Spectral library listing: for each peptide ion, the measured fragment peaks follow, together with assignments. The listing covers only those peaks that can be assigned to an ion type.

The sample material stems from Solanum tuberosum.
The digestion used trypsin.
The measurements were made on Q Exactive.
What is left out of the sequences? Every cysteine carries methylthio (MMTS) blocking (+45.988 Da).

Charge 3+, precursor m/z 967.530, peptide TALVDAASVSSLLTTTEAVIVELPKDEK
```
[145.096,338] (a2)
[173.094,999] (b2)
[244.127,70] (int. KD)
[276.157,114] (y2)
[286.173,935] (b3)
[328.186,191] (int. LVD)
[391.183,97] (y3)
[482.256,72] (b5-H2O)
[500.271,69] (b5)
[553.295,87] (b6-H2O)
[571.310,72] (b6)
[598.320,90] (y5-H2O)
[616.330,739] (y5)
[729.413,228] (y6)
[858.457,174] (y7)
[957.526,211] (y8)
[1070.610,211] (y9)
[1169.681,89] (y10)
[1240.719,85] (y11)
[1571.854,64] (y14)
[1672.901,83] (y15)
```
Match confidence: 99%

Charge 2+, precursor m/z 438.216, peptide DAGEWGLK
```
[147.112,900] (y1)
[260.194,298] (y2)
[317.219,496] (y3)
[503.298,631] (y4)
[632.339,103] (y5)
[689.361,999] (y6)
```
Match confidence: 99%

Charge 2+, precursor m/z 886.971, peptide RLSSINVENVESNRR
```
[112.086,57] (immonium R-NH3)
[175.120,988] (y1)
[229.119,21] (int. VE)
[331.221,38] (y2)
[514.281,22] (y4-H2O)
[532.294,60] (y4)
[671.387,19] (b6)
[791.405,39] (b14-NH3++)
[799.914,213] (b14++)
[808.921,619] (y14++)
[878.461,999] (p-NH3++)
[899.493,71] (b8)
[1013.536,23] (b9)
[1199.567,30] (y10-NH3)
[1241.648,79] (b11)
[1442.725,50] (b13)
[1581.799,34] (b14-NH3)
[1598.822,204] (b14)
```
Match confidence: 99%

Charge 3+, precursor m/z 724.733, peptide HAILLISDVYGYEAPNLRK
```
[102.056,37] (immonium E)
[110.072,291] (immonium H)
[136.076,999] (immonium Y)
[181.108,131] (a2)
[185.130,75] (int. AI)
[193.098,106] (int. YG-CO)
[209.104,351] (b2)
[212.105,42] (int. PN)
[221.092,102] (int. YG)
[228.136,32] (int. NL)
[265.119,30] (int. YE-CO)
[293.115,58] (int. YE)
[304.177,129] (b3-H2O)
[314.201,78] (y5++)
[316.152,38] (int. ISD)
[322.187,163] (b3)
[331.222,91] (b6++)
[365.734,41] (b7-H2O++)
[435.272,199] (b4)
[481.787,38] (b9++)
[495.773,40] (y8++)
[520.360,44] (a5)
[530.342,30] (y4)
[548.356,378] (b5)
[605.813,50] (y10++)
[610.367,36] (y5-NH3)
[627.393,280] (y5)
[661.438,134] (b6)
[698.431,234] (y6)
[827.472,168] (y7)
[845.484,41] (b8-H2O)
[863.498,227] (b8)
[962.566,101] (b9)
[990.536,72] (y8)
[1047.557,245] (y9)
[1182.651,41] (b11)
[1210.620,121] (y10)
```
Match confidence: 99%

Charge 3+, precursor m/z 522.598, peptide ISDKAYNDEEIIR
```
[136.077,417] (immonium Y)
[158.093,88] (y1-NH3)
[173.129,344] (a2)
[201.124,219] (b2)
[271.176,182] (y2-NH3)
[288.204,396] (y2)
[315.168,100] (int. DKA)
[331.162,145] (b6-NH3++)
[402.195,474] (int. SDKA)
[512.319,104] (y4-H2O)
[515.284,108] (b5)
[530.330,999] (y4)
[641.362,269] (y5-H2O)
[659.372,583] (y5)
[774.398,478] (y6)
[871.419,118] (y7-NH3)
[888.442,570] (y7)
[907.418,80] (b8)
[1034.482,120] (y8-NH3)
[1051.506,917] (y8)
[1105.521,118] (y9-NH3)
[1122.543,799] (y9)
```
Match confidence: 99%